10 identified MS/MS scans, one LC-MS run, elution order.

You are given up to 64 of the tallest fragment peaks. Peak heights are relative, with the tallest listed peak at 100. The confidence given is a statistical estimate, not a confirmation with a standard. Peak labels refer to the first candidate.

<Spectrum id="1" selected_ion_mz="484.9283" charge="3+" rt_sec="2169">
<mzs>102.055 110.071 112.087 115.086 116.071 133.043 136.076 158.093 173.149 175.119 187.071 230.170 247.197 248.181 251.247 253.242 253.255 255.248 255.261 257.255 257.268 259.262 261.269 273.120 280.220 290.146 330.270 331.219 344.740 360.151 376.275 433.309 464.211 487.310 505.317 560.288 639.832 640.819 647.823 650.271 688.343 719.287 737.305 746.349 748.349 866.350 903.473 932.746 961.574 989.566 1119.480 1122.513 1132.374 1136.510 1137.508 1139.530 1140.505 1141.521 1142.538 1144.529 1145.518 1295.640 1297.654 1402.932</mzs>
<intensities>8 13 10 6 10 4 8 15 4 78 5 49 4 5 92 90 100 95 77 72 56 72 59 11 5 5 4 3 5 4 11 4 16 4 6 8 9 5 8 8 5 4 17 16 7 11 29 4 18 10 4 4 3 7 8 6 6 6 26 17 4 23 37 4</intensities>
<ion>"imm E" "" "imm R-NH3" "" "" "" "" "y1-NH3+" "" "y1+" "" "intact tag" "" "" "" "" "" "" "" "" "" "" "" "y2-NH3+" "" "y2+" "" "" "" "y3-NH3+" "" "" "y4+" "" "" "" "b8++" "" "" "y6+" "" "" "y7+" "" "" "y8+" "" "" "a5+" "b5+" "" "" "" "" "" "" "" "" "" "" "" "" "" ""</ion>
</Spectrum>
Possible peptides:
* (+229.16)-K(+229.16)ESGESSDR 90%
Elemental formula: C53[13C]8H103N15[15N]2O23; Precursor mass error: +0.6 ppm; Intensity explained: 20%; Protein match: Calcium load-activated calcium channel (MGAL_10B007166, A0A8B6GC52); Measured neutral mass: 1451.763 Da

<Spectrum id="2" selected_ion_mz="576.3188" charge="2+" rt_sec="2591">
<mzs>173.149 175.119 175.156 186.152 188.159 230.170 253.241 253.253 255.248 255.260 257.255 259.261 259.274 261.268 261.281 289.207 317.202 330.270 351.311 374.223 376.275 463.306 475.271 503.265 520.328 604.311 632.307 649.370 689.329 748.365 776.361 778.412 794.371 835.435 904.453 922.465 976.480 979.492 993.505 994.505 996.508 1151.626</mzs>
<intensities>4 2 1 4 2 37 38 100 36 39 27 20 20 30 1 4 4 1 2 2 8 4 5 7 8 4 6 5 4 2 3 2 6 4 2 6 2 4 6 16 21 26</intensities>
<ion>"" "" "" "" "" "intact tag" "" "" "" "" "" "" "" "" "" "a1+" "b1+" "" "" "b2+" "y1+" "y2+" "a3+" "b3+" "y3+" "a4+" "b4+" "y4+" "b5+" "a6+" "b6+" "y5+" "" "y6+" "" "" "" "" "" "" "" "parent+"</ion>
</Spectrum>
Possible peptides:
* (+229.16)-SGEEGSK(+229.16) 90%
Elemental formula: C42[13C]8H84N10[15N]2O18; Precursor mass error: -0.4 ppm; Intensity explained: 25%; Protein match: Chromatin assembly factor 1 subunit A (MGAL_10B052492, A0A8B6HRA7); Measured neutral mass: 1150.623 Da

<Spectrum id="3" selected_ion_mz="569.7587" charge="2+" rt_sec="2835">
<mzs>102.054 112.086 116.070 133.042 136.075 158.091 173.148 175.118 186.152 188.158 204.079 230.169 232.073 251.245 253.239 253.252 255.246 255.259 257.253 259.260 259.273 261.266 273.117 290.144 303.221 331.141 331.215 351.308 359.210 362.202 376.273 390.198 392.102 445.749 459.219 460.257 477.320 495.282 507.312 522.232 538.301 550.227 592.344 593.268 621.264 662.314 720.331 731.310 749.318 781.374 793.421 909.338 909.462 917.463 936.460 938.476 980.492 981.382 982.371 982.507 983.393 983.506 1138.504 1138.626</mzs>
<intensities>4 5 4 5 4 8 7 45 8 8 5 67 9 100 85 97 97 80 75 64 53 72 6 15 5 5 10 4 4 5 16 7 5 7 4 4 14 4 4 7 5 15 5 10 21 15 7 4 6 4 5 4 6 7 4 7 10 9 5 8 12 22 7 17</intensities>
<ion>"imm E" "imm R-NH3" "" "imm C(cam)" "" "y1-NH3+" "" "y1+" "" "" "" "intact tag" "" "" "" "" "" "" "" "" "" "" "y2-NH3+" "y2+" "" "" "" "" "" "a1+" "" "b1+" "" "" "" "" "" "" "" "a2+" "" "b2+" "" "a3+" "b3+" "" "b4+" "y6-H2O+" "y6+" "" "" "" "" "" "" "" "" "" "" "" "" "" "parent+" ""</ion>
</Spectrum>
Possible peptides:
* (+229.16)-C(+57.02)C(+57.02)AVEDR 90%
Elemental formula: C41[13C]4H76N13[15N]O16S2; Precursor mass error: -7.1 ppm; Intensity explained: 20%; Protein match: Tetraspanin (MGAL_10B078937, A0A8B6D463); Measured neutral mass: 1137.503 Da

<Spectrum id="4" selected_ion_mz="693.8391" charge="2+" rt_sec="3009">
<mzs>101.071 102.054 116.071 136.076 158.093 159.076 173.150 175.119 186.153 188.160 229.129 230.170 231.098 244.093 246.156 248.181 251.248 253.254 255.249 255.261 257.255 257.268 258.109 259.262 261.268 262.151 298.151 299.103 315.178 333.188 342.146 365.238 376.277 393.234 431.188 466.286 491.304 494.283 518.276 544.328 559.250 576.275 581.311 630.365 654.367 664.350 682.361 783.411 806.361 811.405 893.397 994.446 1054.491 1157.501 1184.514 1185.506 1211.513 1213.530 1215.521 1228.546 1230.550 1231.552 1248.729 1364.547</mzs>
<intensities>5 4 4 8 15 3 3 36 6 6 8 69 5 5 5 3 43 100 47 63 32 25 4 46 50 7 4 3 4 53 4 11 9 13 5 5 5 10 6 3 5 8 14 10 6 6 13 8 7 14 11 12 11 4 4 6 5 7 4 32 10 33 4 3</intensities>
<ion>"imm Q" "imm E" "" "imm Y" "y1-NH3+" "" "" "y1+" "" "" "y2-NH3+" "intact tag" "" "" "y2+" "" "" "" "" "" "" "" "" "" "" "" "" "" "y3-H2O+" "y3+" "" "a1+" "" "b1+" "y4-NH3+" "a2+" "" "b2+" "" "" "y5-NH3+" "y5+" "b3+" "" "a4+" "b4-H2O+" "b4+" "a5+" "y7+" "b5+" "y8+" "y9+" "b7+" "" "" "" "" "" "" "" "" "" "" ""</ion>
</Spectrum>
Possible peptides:
* (+229.16)-YTSTEQDSAR 99%
Elemental formula: C54[13C]4H92N15[15N]O23; Precursor mass error: +0.8 ppm; Intensity explained: 37%; Protein match: Survival motor neuron protein (MGAL_10B031616, A0A8B6FXY6); Measured neutral mass: 1385.664 Da

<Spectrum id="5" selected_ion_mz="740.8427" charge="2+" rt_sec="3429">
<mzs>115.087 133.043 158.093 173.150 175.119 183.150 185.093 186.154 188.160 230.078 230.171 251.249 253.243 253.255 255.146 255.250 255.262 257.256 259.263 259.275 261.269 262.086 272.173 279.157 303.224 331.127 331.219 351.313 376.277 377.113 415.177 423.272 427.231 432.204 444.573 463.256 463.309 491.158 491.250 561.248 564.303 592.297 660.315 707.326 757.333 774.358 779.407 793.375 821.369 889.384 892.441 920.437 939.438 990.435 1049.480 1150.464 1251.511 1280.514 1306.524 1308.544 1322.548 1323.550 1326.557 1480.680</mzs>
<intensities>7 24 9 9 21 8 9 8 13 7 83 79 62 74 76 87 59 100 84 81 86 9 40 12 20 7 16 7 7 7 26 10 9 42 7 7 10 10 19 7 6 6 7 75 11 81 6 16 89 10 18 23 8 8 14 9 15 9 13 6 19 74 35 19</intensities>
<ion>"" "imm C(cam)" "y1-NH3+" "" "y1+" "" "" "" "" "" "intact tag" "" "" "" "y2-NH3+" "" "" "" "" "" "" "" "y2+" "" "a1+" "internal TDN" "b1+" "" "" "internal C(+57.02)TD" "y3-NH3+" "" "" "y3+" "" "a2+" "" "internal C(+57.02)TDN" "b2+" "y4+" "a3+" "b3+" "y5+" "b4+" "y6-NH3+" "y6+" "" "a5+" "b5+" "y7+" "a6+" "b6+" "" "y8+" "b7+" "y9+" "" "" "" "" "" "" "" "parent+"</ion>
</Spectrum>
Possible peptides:
* (+229.16)-TC(+57.02)TDNVEC(+57.02)PR 99%
Elemental formula: C55[13C]4H98N17[15N]O22S2; Precursor mass error: +4.0 ppm; Intensity explained: 44%; Protein match: Low-density lipoprotein receptor-related protein 4 (MGAL_10B090227, A0A8B6H8C3); Measured neutral mass: 1479.671 Da

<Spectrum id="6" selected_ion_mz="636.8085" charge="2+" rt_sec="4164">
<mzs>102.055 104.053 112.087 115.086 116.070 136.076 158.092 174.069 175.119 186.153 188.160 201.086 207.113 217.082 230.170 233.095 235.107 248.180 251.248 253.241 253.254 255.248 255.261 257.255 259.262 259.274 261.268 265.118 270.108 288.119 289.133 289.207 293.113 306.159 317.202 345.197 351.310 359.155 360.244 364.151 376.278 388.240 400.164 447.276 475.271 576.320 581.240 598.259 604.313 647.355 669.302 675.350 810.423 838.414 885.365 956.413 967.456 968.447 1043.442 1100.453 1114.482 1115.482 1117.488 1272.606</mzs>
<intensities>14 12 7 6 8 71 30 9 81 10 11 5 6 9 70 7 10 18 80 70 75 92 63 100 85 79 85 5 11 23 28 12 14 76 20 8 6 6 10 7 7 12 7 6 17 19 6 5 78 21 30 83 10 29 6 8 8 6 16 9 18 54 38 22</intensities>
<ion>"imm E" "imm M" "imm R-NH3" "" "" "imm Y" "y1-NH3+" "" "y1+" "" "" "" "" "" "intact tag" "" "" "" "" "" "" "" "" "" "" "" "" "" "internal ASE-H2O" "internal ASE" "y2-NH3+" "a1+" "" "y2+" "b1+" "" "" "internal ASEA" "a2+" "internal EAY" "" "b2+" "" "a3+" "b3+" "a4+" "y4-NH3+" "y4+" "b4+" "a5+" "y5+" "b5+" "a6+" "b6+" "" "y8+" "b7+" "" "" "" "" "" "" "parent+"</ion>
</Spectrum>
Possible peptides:
* (+229.16)-SASEAYEMR 99%
Elemental formula: C50[13C]4H86N13[15N]O19S; Precursor mass error: +0.4 ppm; Intensity explained: 45%; Protein match: Cytochrome b561 domain-containing protein (MGAL_10B061520, A0A8B6H1S3); Measured neutral mass: 1271.602 Da

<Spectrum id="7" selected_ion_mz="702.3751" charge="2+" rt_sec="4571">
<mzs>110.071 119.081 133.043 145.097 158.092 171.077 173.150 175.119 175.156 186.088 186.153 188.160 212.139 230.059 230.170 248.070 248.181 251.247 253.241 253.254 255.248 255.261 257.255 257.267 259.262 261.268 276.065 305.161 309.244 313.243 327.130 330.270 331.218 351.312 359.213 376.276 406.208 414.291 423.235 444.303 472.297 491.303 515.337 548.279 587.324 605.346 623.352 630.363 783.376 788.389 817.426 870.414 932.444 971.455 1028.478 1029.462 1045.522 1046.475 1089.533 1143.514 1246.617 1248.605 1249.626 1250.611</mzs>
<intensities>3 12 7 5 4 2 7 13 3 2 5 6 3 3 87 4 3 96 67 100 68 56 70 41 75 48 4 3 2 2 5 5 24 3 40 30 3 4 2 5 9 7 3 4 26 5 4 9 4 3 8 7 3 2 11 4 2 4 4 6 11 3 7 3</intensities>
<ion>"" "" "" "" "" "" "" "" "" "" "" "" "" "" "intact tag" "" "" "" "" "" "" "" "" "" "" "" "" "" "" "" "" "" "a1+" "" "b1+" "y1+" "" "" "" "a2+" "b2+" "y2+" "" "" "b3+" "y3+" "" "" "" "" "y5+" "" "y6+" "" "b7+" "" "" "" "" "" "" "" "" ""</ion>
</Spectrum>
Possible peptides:
* (+229.16)-EIDDPNDK(+229.16) 98%
Elemental formula: C54[13C]8H100N12[15N]2O22; Precursor mass error: +0.8 ppm; Intensity explained: 24%; Protein match: Calnexin (MGAL_10B072032, A0A8B6F1Q0); Measured neutral mass: 1402.736 Da

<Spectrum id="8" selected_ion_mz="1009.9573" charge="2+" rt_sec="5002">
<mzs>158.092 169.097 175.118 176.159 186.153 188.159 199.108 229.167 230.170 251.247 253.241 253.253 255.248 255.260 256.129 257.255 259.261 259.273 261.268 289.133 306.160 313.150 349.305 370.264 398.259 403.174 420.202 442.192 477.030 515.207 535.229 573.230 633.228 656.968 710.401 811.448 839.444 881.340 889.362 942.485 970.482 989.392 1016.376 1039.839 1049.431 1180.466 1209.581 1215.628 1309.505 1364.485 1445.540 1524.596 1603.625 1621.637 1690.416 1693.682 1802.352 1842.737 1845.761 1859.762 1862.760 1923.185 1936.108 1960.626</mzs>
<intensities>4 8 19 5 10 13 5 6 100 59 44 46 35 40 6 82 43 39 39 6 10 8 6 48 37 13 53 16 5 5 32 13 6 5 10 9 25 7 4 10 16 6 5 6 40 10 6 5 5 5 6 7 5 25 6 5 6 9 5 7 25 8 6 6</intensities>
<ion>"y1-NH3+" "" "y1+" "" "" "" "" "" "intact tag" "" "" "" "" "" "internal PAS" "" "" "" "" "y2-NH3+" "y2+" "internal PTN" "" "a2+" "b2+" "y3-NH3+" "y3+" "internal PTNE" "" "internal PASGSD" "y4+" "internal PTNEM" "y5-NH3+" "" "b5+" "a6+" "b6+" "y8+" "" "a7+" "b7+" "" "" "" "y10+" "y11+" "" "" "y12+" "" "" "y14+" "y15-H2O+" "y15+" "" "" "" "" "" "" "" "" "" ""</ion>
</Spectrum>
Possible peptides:
* (+229.16)-PAPTNEMPASGSDDNMR 99%
Elemental formula: C78[13C]4H132N23[15N]O31S2; Precursor mass error: -1.8 ppm; Intensity explained: 47%; Protein match: Synaptosomal-associated protein (MGAL_10B074898, A0A8B6G963); Measured neutral mass: 2017.900 Da

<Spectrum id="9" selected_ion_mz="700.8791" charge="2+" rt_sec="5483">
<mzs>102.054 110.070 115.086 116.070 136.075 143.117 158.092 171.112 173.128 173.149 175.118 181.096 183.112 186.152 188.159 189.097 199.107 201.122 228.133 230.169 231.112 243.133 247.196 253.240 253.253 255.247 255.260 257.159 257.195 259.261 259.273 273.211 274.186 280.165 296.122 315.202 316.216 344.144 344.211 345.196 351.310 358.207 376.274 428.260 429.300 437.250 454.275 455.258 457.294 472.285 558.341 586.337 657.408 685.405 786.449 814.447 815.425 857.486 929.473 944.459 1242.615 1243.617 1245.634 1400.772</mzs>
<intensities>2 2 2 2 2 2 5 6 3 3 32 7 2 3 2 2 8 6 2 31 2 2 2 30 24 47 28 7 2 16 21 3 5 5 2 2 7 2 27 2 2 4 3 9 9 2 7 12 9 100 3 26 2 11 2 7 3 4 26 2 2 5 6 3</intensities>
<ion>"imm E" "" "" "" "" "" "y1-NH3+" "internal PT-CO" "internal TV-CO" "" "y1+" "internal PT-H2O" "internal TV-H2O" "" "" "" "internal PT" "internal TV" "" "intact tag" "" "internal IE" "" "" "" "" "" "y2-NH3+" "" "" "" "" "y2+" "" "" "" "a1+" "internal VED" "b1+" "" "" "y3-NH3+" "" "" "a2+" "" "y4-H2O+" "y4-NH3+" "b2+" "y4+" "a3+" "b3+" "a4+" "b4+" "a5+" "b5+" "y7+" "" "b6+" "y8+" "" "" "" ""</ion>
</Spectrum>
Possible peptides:
* (+229.16)-NIEVEDPTVR 99%
Elemental formula: C57[13C]4H102N15[15N]O21; Precursor mass error: -5.2 ppm; Intensity explained: 61%; Protein match: Prolyl-tRNA synthetase (MGAL_10B062011, A0A8B6EXV2); Measured neutral mass: 1399.744 Da

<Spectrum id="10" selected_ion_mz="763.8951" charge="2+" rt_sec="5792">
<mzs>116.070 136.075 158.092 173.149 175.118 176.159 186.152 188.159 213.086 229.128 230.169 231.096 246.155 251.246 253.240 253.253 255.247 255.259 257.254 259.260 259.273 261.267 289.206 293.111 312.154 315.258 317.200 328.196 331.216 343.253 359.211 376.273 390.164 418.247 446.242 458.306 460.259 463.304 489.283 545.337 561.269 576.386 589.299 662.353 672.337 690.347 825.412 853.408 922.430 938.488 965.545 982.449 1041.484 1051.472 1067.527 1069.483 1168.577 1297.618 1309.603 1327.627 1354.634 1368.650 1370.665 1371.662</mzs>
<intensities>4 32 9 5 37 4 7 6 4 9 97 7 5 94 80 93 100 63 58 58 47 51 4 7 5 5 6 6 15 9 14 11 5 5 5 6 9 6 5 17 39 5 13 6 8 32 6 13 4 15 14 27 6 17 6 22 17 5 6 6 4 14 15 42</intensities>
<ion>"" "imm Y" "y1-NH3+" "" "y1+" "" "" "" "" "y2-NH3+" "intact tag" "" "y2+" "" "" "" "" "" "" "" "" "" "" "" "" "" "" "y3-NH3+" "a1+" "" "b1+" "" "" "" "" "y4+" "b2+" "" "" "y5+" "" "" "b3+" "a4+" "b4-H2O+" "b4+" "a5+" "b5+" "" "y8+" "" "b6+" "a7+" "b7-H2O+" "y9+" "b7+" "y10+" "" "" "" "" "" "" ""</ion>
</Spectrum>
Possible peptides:
* (+229.16)-ETETYESIVAR 99%
Elemental formula: C63[13C]4H108N15[15N]O24; Precursor mass error: -4.6 ppm; Intensity explained: 33%; Protein match: WxxW domain-containing protein (MGAL_10B085365, A0A8B6DH30); Measured neutral mass: 1525.776 Da

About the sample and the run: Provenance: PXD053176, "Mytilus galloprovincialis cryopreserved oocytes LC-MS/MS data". Organism: Mytilus galloprovincialis. Sample conditions: material: oocytes; multiplexed conditions: seawater control, DMSO 1.5 M, ethylene glycol 1.5 M, each cryoprotectant with flash freezing or monitored slow freezing; fraction: 1. The enzyme used for digestion was trypsin. Data acquired on LTQ Orbitrap Elite.